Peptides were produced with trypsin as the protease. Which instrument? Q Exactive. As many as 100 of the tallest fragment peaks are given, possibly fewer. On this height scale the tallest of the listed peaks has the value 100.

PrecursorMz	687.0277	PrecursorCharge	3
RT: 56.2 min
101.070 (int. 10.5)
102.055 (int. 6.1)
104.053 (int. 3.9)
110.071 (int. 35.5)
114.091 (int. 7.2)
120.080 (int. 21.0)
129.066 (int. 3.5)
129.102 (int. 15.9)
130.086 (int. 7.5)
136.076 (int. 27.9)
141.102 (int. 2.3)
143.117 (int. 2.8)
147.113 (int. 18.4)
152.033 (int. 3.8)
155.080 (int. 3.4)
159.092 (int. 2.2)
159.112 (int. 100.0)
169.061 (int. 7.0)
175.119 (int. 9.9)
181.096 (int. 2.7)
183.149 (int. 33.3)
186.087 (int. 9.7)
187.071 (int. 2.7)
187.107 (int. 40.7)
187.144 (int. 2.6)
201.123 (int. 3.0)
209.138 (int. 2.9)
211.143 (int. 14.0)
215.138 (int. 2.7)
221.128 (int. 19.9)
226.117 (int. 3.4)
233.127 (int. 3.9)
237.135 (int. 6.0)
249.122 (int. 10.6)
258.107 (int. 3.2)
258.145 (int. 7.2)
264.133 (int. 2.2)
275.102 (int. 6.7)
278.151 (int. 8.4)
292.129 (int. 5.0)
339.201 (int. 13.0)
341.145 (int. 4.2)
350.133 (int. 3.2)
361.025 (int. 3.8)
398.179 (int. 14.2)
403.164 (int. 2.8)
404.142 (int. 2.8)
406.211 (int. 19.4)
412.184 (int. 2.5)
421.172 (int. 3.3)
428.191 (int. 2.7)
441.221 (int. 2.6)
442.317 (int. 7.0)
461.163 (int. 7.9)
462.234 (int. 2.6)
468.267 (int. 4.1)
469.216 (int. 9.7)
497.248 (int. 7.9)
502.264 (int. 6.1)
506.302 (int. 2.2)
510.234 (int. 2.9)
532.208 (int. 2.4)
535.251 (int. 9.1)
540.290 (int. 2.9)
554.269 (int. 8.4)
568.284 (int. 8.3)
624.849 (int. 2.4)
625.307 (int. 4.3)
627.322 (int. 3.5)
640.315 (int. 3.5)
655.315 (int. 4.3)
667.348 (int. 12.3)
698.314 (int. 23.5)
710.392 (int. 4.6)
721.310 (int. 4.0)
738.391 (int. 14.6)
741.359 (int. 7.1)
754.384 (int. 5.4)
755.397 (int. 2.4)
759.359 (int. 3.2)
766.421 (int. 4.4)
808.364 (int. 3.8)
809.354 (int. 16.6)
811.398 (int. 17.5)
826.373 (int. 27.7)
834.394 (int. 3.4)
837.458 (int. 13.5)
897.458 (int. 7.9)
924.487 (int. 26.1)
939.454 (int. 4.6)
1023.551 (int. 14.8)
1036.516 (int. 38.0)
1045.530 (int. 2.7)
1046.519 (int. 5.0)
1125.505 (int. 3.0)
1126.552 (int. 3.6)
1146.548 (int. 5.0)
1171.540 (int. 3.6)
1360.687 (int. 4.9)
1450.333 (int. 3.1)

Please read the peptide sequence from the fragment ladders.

Precursor neutral mass is 2058.061 Da (m/z 687.0277, charge state 3+).

From a start of water plus a proton (19.018), the y ions read from the C-terminal end:
y1 147.113: +128.095 = K
y2 278.151: +131.038 = M
y 406.211: +128.060 = a mass that would fit Q, or A + G
y 535.251: +129.040 = E
y 698.314: +163.063 = Y
y 826.373: +128.059 = Q
y 939.454: +113.081 = L/I
y 1036.516: +97.062 = P
What is left from the last y ion to MH+: 1022.55 = unidentified residues

b ladder as read from the N-terminus, with a proton (1.007) as the base:
b2 187.107: +186.100 = a mass that would fit S + V
b3 258.145: +71.038 = A
b 655.315: +397.170 = unidentified residues
b 754.384: +99.069 = V
b 811.398: +57.014 = G
b 924.487: +113.089 = L/I
b 1023.551: +99.064 = V

Sequence with mass gaps: [186.100]A[397.170]VGLVPLQYE[128.060]MK. Each L may be isoleucine.

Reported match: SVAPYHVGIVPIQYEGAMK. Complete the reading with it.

Gap 186.100 -> SV (186.100)
Gap 397.170 -> PYH (397.175)
Gap 128.060 -> GA (128.059)
The whole peptide comes to 2058.061 Da, against 2058.061 measured.

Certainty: almost certain
Peak labels: 147.113 y1; 278.151 y2; 406.211 y4; 535.251 y5; 698.314 y6; 826.373 y7; 939.454 y8; 1036.516 y9; 568.284 y10++; 187.107 b2; 258.145 b3; 655.315 b6; 754.384 b7; 811.398 b8; 924.487 b9; 1023.551 b10; 129.102 y1-H2O; 130.086 y1-NH3; 341.145 y6-NH3++; 808.364 y7-H2O; 809.354 y7-NH3; 510.234 y9-NH3++; 159.112 a2; 627.322 a6; 129.066 int(GA); 169.061 int(EG-H2O); 183.149 int(PI-CO); 187.071 int(EG); 209.138 int(HV-CO); 211.143 int(PI); 237.135 int(HV); 258.107 int(EGA); 264.133 int(QY-CO); 292.129 int(QY); 339.201 int(PIQ); 350.133 int(YEG); 398.179 int(PYH); 421.172 int(QYE); 469.216 int(APYH); 497.248 int(PYHV); 502.264 int(PIQY); 554.269 int(PYHVG); 667.348 int(PYHVGI); 101.070 immonium Q; 102.055 immonium E; 104.053 immonium M; 110.071 immonium H; 136.076 immonium Y